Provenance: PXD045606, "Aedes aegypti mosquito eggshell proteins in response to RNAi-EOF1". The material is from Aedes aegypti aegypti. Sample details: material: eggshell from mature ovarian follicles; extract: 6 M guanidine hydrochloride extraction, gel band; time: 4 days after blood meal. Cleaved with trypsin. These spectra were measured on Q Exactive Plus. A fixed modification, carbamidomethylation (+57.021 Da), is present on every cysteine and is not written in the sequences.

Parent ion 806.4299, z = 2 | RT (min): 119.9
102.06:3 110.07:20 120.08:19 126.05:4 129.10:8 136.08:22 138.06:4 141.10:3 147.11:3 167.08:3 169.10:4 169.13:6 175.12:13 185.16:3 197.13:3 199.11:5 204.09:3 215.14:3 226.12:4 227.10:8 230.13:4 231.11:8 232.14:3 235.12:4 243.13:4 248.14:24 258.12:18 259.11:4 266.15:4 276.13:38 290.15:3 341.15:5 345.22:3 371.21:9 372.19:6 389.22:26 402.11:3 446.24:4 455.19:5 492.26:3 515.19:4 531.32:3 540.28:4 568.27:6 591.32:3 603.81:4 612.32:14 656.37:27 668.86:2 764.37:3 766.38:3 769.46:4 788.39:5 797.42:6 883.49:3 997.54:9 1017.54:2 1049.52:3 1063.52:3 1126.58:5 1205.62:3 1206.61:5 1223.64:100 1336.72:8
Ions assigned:
E immonium 102.06
F immonium 120.08
y1 175.12
internal PE-CO 199.11
internal PE 227.10
a2 248.14
b2-H2O 258.12
b2-NH3 259.11
b2 276.13
y2 290.15
internal PEN 341.15
b3-H2O 371.21
b3-NH3 372.19
b3 389.22
y4 446.24
internal PENN 455.19
internal PENNL 568.27
y11-NH3++ 603.81
y11++ 612.32
y6 656.37
y12++ 668.86
y7 769.46
prec-H2O++ 797.42
y8 883.49
y9 997.54
y10 1126.58
b11-NH3 1206.61
b11 1223.64
y12 1336.72
Top hit: QFIPENNLPLGVDR [very strong]
PTMs: none
Calculated mass: 1610.8417 Da
Share of listed intensity explained: 70%
Measured neutral mass: 1610.845 Da